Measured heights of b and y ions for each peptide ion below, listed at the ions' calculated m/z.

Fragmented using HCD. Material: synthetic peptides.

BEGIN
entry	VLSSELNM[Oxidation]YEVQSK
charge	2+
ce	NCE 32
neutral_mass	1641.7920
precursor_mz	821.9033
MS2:
[147.1128]=158 [y1]
[213.1598]=999 [b2]
[234.1448]=641 [y2]
[300.1918]=235 [b3]
[362.2034]=522 [y3]
[387.2238]=18 [b4]
[450.7102]=15 [y7²⁺]
[461.2718]=604 [y4]
[507.7317]=39 [y8²⁺]
[516.2664]=136 [b5]
[564.2737]=51 [y9²⁺]
[590.3144]=352 [y5]
[629.3505]=23 [b6]
[672.3110]=28 [y11²⁺]
[715.8270]=16 [y12²⁺]
[743.3934]=13 [b7]
[753.3777]=410 [y6]
[772.3691]=16 [y13²⁺]
[890.4288]=31 [b8]
[900.4131]=213 [y7]
[1014.4561]=480 [y8]
[1053.4921]=12 [b9]
[1127.5402]=277 [y9]
[1256.5828]=95 [y10]
[1281.6031]=9 [b11]
[1343.6147]=128 [y11]
[1430.6467]=328 [y12]
[1543.7308]=16 [y13]
END

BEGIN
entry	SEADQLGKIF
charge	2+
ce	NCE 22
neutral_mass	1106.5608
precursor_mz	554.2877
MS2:
[166.0863]=999 [y1]
[217.0819]=761 [b2]
[279.1703]=460 [y2]
[288.1190]=214 [b3]
[353.2183]=20 [y6²⁺]
[403.1460]=155 [b4]
[407.2653]=91 [y3]
[410.7318]=11 [y7²⁺]
[415.2061]=300 [b8²⁺]
[446.2504]=113 [y8²⁺]
[464.2867]=555 [y4]
[471.7482]=293 [b9²⁺]
[510.7717]=24 [y9²⁺]
[531.2045]=151 [b5]
[577.3708]=256 [y5]
[644.2886]=293 [b6]
[701.3101]=108 [b7]
[705.4294]=125 [y6]
[820.4564]=238 [y7]
[829.4050]=683 [b8]
[891.4935]=544 [y8]
[942.4891]=770 [b9]
[1020.5360]=6 [y9]
END

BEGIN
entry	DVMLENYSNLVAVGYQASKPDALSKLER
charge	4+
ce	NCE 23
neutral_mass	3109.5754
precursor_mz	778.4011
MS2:
[175.1190]=15 [y1]
[215.1026]=610 [b2]
[346.1431]=743 [b3]
[408.7505]=32 [y7²⁺]
[417.2456]=18 [y3]
[459.2272]=269 [b4]
[514.7904]=41 [y9²⁺]
[535.9580]=31 [y14³⁺]
[545.3406]=13 [y4]
[554.9651]=55 [y15³⁺]
[578.8379]=28 [y10²⁺]
[587.9880]=72 [y16³⁺]
[588.2698]=137 [b5]
[611.6670]=90 [y17³⁺]
[622.3539]=41 [y11²⁺]
[632.3726]=22 [y5]
[644.6898]=73 [y18³⁺]
[657.8724]=80 [y12²⁺]
[682.3845]=46 [y19³⁺]
[702.3127]=44 [b6]
[720.3988]=85 [y20³⁺]
[721.9017]=90 [y13²⁺]
[749.4095]=302 [y21³⁺]
[803.4334]=142 [y14²⁺]
[803.7639]=207 [y22³⁺]
[816.4938]=18 [y7]
[831.9441]=730 [y15²⁺]
[841.7783]=409 [y23³⁺]
[865.3760]=68 [b7]
[881.4783]=313 [y16²⁺]
[884.7924]=528 [y24³⁺]
[916.9969]=999 [y17²⁺]
[922.4871]=455 [y25³⁺]
[966.1673]=263 [y26³⁺]
[966.5311]=791 [y18²⁺]
[1023.0731]=130 [y19²⁺]
[1028.5735]=104 [y9]
[1066.4509]=20 [b9]
[1080.0946]=151 [y20²⁺]
[1123.6106]=278 [y21²⁺]
[1156.6685]=10 [y10]
[1179.5350]=58 [b10]
[1205.1422]=68 [y22²⁺]
[1262.1637]=62 [y23²⁺]
[1326.6851]=17 [y24²⁺]
END

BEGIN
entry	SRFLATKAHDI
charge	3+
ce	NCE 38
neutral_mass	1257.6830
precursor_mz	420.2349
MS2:
[132.1019]=227 [y1]
[196.1080]=22 [b3²⁺]
[228.1161]=50 [y4²⁺]
[244.1404]=743 [b2]
[247.1288]=118 [y2]
[288.1686]=10 [b5²⁺]
[342.6874]=26 [y6²⁺]
[378.2060]=15 [y7²⁺]
[384.1878]=433 [y3]
[391.2088]=999 [b3]
[438.2585]=124 [b8²⁺]
[455.2249]=196 [y4]
[504.2929]=751 [b4]
[506.7880]=183 [b9²⁺]
[564.3015]=45 [b10²⁺]
[575.3300]=355 [b5]
[583.3198]=142 [y5]
[676.3777]=66 [b6]
[684.3675]=65 [y6]
[755.4046]=26 [y7]
[804.4727]=126 [b7]
[875.5098]=45 [b8]
END

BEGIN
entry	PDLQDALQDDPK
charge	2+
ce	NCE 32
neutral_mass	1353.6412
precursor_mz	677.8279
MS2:
[147.1128]=206 [y1]
[213.0870]=619 [b2]
[244.1656]=999 [y2]
[326.1711]=256 [b3]
[359.1925]=59 [y3]
[454.2296]=147 [b4]
[474.2195]=63 [y4]
[515.2460]=35 [y9²⁺]
[569.2566]=115 [b5]
[602.2780]=89 [y5]
[640.2937]=84 [b6]
[715.3621]=112 [y6]
[753.3777]=59 [b7]
[786.3992]=148 [y7]
[901.4261]=245 [y8]
[1029.4847]=111 [y9]
[1111.4902]=107 [b10]
[1142.5688]=85 [y10]
[1257.5957]=98 [y11]
END

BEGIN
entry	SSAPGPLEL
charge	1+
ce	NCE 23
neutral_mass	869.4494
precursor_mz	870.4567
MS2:
[246.1084]=1 [b3]
[261.1445]=1 [y2]
[343.1612]=4 [b4]
[400.1827]=4 [b5]
[471.2813]=57 [y4]
[497.2354]=2 [b6]
[528.3028]=6 [y5]
[610.3195]=40 [b7]
[625.3555]=999 [y6]
[696.3926]=114 [y7]
[739.3621]=80 [b8]
[783.4247]=1 [y8]
END

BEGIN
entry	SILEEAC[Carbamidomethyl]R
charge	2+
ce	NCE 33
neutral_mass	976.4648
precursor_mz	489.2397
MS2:
[175.1190]=263 [y1]
[201.1234]=583 [b2]
[314.2074]=70 [b3]
[335.1496]=48 [y2]
[389.1816]=70 [y6²⁺]
[406.1867]=199 [y3]
[535.2293]=494 [y4]
[572.2926]=13 [b5]
[643.3297]=13 [b6]
[664.2719]=640 [y5]
[777.3560]=999 [y6]
END

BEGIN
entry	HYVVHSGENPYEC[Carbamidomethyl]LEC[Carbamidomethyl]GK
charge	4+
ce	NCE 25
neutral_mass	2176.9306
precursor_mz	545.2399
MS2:
[147.1128]=4 [y1]
[204.1343]=10 [y2]
[301.1295]=11 [b2]
[303.6494]=5 [y5²⁺]
[341.8263]=5 [b9³⁺]
[364.1649]=44 [y3]
[374.1772]=17 [b10³⁺]
[383.6648]=43 [y6²⁺]
[390.6930]=3 [b7²⁺]
[428.5316]=11 [b11³⁺]
[448.1860]=10 [y7²⁺]
[455.2143]=29 [b8²⁺]
[471.5458]=14 [b12³⁺]
[493.2075]=87 [y4]
[499.2664]=5 [b4]
[512.2358]=999 [b9²⁺]
[560.7621]=107 [b10²⁺]
[578.2441]=19 [y9²⁺]
[606.2916]=91 [y5]
[636.3253]=4 [b5]
[642.2938]=67 [b11²⁺]
[706.8151]=89 [b12²⁺]
[766.3222]=205 [y6]
[786.8304]=31 [b13²⁺]
[895.3648]=233 [y7]
[1023.4643]=13 [b9]
[1058.4281]=9 [y8]
END

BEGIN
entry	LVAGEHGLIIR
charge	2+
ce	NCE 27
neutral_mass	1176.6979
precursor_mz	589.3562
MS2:
[175.1190]=103 [y1]
[213.1598]=225 [b2]
[284.1969]=41 [b3]
[288.2030]=33 [y2]
[341.2183]=106 [b4]
[354.7294]=66 [y6²⁺]
[401.2871]=50 [y3]
[419.2507]=26 [y7²⁺]
[447.7614]=151 [y8²⁺]
[470.2609]=25 [b5]
[483.2800]=999 [y9²⁺]
[514.3712]=19 [y4]
[532.8142]=229 [y10²⁺]
[571.3926]=180 [y5]
[607.3198]=66 [b6]
[664.3413]=14 [b7]
[708.4515]=200 [y6]
[777.4254]=27 [b8]
[837.4941]=46 [y7]
[890.5094]=32 [b9]
[894.5156]=164 [y8]
[965.5527]=476 [y9]
[1003.5935]=35 [b10]
END

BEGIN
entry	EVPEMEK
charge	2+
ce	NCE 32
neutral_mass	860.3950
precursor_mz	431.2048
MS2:
[147.1128]=124 [y1]
[229.1183]=66 [b2]
[276.1554]=83 [y2]
[317.1493]=999 [y5²⁺]
[407.1959]=272 [y3]
[536.2385]=211 [y4]
[633.2913]=877 [y5]
END

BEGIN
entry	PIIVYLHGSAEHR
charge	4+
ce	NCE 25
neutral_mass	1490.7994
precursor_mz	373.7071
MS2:
[156.5926]=63 [y2²⁺]
[175.1190]=248 [y1]
[211.1441]=259 [b2]
[265.1282]=197 [y7³⁺]
[300.1484]=40 [y5²⁺]
[302.8229]=47 [y8³⁺]
[312.1779]=245 [y2]
[324.2282]=94 [b3]
[328.6592]=177 [y6²⁺]
[397.1886]=735 [y7²⁺]
[423.2966]=134 [b4]
[427.8948]=136 [y11³⁺]
[441.2205]=46 [y3]
[453.7307]=200 [y8²⁺]
[490.7818]=48 [b9²⁺]
[512.2576]=45 [y4]
[535.2623]=757 [y9²⁺]
[584.7965]=999 [y10²⁺]
[586.3599]=74 [b5]
[641.3386]=181 [y11²⁺]
[656.3110]=351 [y6]
[793.3700]=209 [y7]
[906.4540]=48 [y8]
END

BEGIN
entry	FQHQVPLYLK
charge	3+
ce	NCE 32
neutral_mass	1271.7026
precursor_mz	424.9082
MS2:
[147.1128]=423 [y1]
[207.1002]=24 [b3²⁺]
[260.1969]=423 [y2]
[271.1295]=250 [b4²⁺]
[276.1343]=56 [b2]
[317.2021]=370 [y5²⁺]
[320.6637]=30 [b5²⁺]
[369.1901]=60 [b6²⁺]
[413.1932]=704 [b3]
[423.2602]=617 [y3]
[425.7321]=9 [b7²⁺]
[499.2951]=44 [y8²⁺]
[536.3442]=344 [y4]
[541.2518]=530 [b4]
[633.3970]=999 [y5]
[640.3202]=179 [b5]
[732.4655]=44 [y6]
[850.4570]=22 [b7]
[860.5240]=26 [y7]
END

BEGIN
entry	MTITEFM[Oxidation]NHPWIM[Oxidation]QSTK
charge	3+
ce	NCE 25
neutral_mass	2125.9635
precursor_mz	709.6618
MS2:
[147.1128]=29 [y1]
[233.0954]=402 [b2]
[248.1605]=34 [y2]
[335.1925]=13 [y3]
[346.1795]=73 [b3]
[447.2272]=52 [b4]
[463.2511]=12 [y4]
[503.7549]=30 [y8²⁺]
[572.2844]=7 [y9²⁺]
[576.2698]=13 [b5]
[610.2865]=39 [y5]
[629.3058]=21 [y10²⁺]
[702.8235]=55 [y11²⁺]
[723.3705]=11 [y6]
[776.3578]=272 [y12²⁺]
[832.8671]=29 [b13²⁺]
[840.8791]=324 [y13²⁺]
[891.4029]=999 [y14²⁺]
[896.8964]=8 [b14²⁺]
[947.9449]=687 [y15²⁺]
[998.4688]=275 [y16²⁺]
[1006.5026]=100 [y8]
[1121.4755]=6 [b9]
[1143.5615]=8 [y9]
[1257.6045]=7 [y10]
END